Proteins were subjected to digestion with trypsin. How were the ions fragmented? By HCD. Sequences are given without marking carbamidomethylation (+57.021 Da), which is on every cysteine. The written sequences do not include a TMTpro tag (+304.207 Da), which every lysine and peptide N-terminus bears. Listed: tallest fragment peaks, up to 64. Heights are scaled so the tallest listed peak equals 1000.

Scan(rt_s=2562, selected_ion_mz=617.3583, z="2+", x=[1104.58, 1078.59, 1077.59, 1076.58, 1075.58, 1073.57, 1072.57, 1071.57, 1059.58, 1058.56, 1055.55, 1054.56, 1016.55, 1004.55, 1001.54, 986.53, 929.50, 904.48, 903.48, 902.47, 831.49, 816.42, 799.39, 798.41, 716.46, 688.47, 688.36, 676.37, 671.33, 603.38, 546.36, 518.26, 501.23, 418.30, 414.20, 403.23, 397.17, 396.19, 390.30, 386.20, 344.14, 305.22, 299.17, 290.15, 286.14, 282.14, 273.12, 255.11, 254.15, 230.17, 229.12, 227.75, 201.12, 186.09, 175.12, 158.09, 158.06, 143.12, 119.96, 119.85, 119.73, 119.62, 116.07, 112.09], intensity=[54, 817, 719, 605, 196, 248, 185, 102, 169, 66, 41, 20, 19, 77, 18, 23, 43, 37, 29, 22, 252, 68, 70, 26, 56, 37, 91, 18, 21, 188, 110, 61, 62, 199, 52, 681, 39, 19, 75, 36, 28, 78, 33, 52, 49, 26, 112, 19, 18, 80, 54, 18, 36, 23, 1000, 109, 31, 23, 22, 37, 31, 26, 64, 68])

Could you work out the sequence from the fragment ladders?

Precursor m/z 617.3583 at 2+ works out to 1232.702 Da neutral mass.

Stepping through the y ions from the C-terminus, beginning from water plus a proton (19.018):
y1 175.12: +156.10 = R
y2 290.15: +115.03 = D
y3 403.23: +113.08 = L/I
y4 518.26: +115.03 = D
y6 688.36: +170.10 = a mass that would fit A + V, or G + L/I
y7 816.42: +128.06 = Q
Beyond the last y ion, up to the whole peptide (MH+): 417.29 = L/I with the terminal +304.21

Take a proton (1.007) as the start and read the b series from the N-terminus:
b1 418.30: +417.29 = L/I with the terminal +304.21
b2 546.36: +128.06 = Q
b3 603.38: +57.02 = G
b4 716.46: +113.08 = L/I
b5 831.49: +115.03 = D
The last b ion falls 384.21 short of MH+ minus water, which corresponds to an unassigned stretch

LQGIDLDR is the matched peptide, and its calculated mass is 1232.705 Da. Note that the steps do not separate L from I.

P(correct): 0.99
Identified fragments: y1 175.12; y2 290.15; y3 403.23; y4 518.26; y6 688.36; y7 816.42; b1 418.30; b2 546.36; b3 603.38; b4 716.46; b5 831.49; y1-NH3 158.09; y2-NH3 273.12; y3-NH3 386.20; y4-NH3 501.23; y6-NH3 671.33; y7-H2O 798.41; y7-NH3 799.39; a1 390.30; a4 688.47; int QG 186.09; int ID-CO 201.12; int ID 229.12; int GID 286.14; int QGI 299.17; int DLD 344.14; int QGID 414.20; immonium R-NH3 112.09; cleaved tag 305.22